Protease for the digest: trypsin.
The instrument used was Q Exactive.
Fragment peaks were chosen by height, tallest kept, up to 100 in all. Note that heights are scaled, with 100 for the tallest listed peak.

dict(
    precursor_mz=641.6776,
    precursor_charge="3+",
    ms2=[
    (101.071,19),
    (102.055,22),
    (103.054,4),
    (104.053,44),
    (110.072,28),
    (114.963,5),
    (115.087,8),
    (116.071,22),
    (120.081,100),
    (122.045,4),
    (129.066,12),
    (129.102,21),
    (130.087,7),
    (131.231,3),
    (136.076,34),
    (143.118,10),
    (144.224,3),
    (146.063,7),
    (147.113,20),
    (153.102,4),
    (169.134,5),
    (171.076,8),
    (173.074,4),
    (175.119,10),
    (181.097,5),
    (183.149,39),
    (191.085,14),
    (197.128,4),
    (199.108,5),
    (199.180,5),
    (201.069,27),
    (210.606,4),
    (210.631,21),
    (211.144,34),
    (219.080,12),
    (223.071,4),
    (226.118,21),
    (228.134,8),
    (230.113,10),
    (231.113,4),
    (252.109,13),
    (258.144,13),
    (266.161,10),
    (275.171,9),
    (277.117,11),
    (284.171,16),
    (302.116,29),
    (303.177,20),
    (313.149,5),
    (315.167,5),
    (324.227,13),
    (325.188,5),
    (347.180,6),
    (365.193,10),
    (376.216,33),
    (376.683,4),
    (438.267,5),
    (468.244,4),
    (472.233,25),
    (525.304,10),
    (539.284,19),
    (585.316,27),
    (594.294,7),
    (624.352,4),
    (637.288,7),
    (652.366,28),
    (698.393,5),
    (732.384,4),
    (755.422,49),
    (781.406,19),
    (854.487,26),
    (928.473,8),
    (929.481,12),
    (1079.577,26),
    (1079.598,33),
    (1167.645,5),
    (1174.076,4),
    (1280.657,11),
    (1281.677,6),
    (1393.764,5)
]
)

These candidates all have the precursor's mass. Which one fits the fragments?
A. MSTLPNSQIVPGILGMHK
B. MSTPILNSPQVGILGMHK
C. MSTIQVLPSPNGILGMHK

Answer: B, MSTPILNSPQVGILGMHK.

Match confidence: almost certain
Assignments: y1+ = 147.113 | y2+ = 284.171 | y4+ = 472.233 | y5+ = 585.316 | y6+ = 698.393 | y7+ = 755.422 | y8+ = 854.487 | y10+ = 1079.598 | y13+ = 1393.764 | b2+ = 219.080 | y1-H2O+ = 129.102 | y1-NH3+ = 130.087 | y2-H2O+ = 266.161 | b2-H2O+ = 201.069 | b3-H2O+ = 302.116 | a2+ = 191.085 | internal SPQ = 313.149 | internal LNS = 315.167 | internal PIL = 324.227 | internal PQV = 325.188 | internal PILN = 438.267 | internal PILNS = 525.304 | immonium Q = 101.071 | immonium M = 104.053 | immonium H = 110.072